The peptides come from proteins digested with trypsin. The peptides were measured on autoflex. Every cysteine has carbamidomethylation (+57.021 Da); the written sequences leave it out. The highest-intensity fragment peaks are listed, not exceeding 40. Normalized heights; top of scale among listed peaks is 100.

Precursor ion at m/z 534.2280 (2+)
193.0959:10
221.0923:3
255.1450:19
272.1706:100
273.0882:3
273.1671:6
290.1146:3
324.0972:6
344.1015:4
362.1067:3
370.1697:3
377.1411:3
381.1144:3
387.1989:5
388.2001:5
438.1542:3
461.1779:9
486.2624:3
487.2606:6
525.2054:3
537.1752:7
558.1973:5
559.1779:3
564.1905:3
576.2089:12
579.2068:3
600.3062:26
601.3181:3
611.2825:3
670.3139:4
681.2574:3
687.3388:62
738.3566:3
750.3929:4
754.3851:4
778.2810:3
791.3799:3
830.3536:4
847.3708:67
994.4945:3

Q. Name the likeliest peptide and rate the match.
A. GYCSNVDPR
Reliability: firm, 99%
Competing matches: -

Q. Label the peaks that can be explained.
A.
a2 193.0959
b2 221.0923
y2-NH3 255.1450
y2 272.1706
internal-YC 324.0972
y3-NH3 370.1697
y3 387.1989
internal-CSNV 461.1779
y4 486.2624
b5-H2O 564.1905
y5 600.3062
y6-NH3 670.3139
b6 681.2574
y6 687.3388
b7-H2O 778.2810
y7-NH3 830.3536
y7 847.3708

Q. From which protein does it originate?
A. Eosinophil peroxidase (EPX, P11678), residues 453 to 461.

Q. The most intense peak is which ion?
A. m/z 272.1706 is assigned as y2, that is, the last 2 residues (PR), charge 1+.